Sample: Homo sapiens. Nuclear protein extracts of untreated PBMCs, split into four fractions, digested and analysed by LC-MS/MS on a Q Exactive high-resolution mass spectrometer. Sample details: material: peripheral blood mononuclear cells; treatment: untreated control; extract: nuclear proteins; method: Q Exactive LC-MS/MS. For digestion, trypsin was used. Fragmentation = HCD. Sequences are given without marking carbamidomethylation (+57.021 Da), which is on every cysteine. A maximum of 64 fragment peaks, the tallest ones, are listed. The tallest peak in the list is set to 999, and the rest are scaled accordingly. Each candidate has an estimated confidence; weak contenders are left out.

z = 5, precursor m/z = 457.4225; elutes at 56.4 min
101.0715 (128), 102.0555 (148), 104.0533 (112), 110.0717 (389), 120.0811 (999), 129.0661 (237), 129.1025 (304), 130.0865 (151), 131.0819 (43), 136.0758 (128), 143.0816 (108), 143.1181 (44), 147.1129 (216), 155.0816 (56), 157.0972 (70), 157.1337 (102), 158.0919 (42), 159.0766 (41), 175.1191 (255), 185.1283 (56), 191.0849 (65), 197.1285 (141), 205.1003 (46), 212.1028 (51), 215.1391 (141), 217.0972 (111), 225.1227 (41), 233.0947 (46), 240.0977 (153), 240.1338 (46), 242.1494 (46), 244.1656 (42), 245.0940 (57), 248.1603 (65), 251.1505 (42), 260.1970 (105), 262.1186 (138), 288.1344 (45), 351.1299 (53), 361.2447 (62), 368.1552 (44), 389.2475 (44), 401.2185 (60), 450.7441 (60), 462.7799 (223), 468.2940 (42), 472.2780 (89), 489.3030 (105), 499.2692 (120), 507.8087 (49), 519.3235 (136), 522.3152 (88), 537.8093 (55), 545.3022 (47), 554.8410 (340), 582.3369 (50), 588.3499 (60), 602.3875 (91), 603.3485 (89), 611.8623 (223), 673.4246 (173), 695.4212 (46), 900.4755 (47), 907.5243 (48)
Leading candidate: EQQASMEEKFHNELNAHIK
ID confidence: probable
Other candidates: nothing close
Modifications: none
Formula: C97H151N29O33S
Calculated mass: 2282.0750 Da
Species: Homo sapiens
Order not fixed by the main ion series: E1-E13, A16-H17
Identified fragments: 101.0715: imm(Q); 102.0555: a1; 104.0533: imm(M); 110.0717: imm(H); 120.0811: imm(F); 129.1025: y1-H2O; 130.0865: y1-NH3; 147.1129: y1; 240.0977: b2-H2O; 260.1970: y2; 368.1552: b3-H2O; 468.2940: y4; 582.3369: y5; 695.4212: y6